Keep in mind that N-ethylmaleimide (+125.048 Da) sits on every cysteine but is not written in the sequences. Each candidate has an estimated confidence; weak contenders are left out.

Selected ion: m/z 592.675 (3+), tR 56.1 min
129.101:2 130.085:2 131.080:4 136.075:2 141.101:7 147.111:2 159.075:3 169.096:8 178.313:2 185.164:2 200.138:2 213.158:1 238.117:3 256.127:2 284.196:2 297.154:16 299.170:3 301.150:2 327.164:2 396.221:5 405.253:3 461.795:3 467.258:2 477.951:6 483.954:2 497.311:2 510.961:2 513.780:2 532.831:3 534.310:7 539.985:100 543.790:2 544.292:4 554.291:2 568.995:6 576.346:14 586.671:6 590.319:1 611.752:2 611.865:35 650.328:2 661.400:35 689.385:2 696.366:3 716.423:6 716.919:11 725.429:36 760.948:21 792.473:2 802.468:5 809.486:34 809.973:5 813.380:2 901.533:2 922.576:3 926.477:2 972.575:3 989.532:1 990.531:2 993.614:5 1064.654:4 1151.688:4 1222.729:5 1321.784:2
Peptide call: ASPAQVASAALPRPAQLK (prob. 0.50); ASPAQVASAAIPRPAQLK (prob. 0.50)
The I/L forms fit the peaks equally well.
Measured neutral mass: 1775.003 Da
Explained peaks, assuming the first:
m/z 129.101: y1-H2O
m/z 130.085: y1-NH3
m/z 131.080: a2
m/z 141.101: internal-PA-CO
m/z 147.111: y1
m/z 159.075: b2
m/z 169.096: internal-PA
m/z 238.117: b3-H2O
m/z 256.127: b3
m/z 297.154: internal-PAQ
m/z 299.170: a4
m/z 301.150: internal-ASAA
m/z 327.164: b4
m/z 396.221: internal-PAQV
m/z 405.253: y7^2
m/z 461.795: y8^2
m/z 467.258: internal-PAQVA
m/z 497.311: y9^2
m/z 532.831: y10^2
m/z 539.985: y16^3
m/z 554.291: b6
m/z 568.995: y17^3
m/z 576.346: y11^2
m/z 586.671: precursor-H2O^3
m/z 611.865: y12^2
m/z 661.400: y13^2
m/z 716.423: y14-H2O^2
m/z 716.919: y14-NH3^2
m/z 725.429: y14^2
m/z 760.948: y15^2
m/z 792.473: y7-NH3
m/z 809.486: y7
m/z 922.576: y8
m/z 993.614: y9
m/z 1064.654: y10
m/z 1151.688: y11
m/z 1222.729: y12
m/z 1321.784: y13

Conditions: The study's record names Yarrowia lipolytica and Rhodotorula toruloides. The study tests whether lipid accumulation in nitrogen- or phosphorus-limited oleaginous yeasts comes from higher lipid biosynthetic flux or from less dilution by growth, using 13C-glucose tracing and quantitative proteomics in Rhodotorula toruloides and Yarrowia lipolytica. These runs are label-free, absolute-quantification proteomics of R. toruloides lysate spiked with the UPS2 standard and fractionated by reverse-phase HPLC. The sample: strain: IFO0880; material: cells; method: label-free data-dependent acquisition, Orbitrap Fusion Lumos. The enzyme used for digestion was trypsin. MS/MS fragmentation: HCD.